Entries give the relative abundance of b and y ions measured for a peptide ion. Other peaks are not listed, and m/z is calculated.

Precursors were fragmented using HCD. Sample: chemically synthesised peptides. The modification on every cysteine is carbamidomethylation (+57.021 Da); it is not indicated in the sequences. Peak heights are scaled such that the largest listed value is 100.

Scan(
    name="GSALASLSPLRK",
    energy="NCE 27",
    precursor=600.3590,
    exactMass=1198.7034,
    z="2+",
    ions=[(216.098, 56, "b3"), (329.182, 44, "b4"), (400.219, 33, "b5"), (436.272, 22, "y8++"), (487.251, 11, "b6"), (492.814, 44, "y9++"), (513.351, 56, "y4"), (528.332, 33, "y10++"), (713.467, 33, "y6"), (800.499, 100, "y7"), (871.536, 89, "y8")]
)

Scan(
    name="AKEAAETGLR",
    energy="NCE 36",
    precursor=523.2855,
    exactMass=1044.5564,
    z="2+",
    ions=[(175.119, 11, "y1"), (200.139, 22, "b2"), (329.182, 14, "b3"), (345.224, 3, "y3"), (446.272, 15, "y4"), (487.767, 10, "y9++"), (575.315, 13, "y5"), (646.352, 33, "y6"), (717.389, 63, "y7"), (846.432, 100, "y8")]
)

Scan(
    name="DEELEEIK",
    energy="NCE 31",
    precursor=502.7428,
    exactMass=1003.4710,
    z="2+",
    ions=[(147.113, 62, "y1"), (245.077, 68, "b2"), (260.197, 37, "y2"), (374.119, 22, "b3"), (389.239, 25, "y3"), (518.282, 38, "y4"), (631.366, 73, "y5"), (760.409, 100, "y6")]
)

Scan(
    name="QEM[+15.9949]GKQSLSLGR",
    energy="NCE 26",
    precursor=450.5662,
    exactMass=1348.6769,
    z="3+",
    ions=[(175.119, 3, "y1"), (216.632, 5, "y4++"), (232.140, 15, "y2"), (258.108, 4, "b2"), (273.174, 1, "y5++"), (345.224, 21, "y3"), (432.257, 100, "y4"), (473.277, 11, "y9++"), (545.341, 18, "y5"), (546.795, 17, "y10++"), (590.260, 4, "b5"), (611.316, 4, "y11++"), (632.373, 28, "y6"), (760.431, 6, "y7"), (805.351, 1, "b7")]
)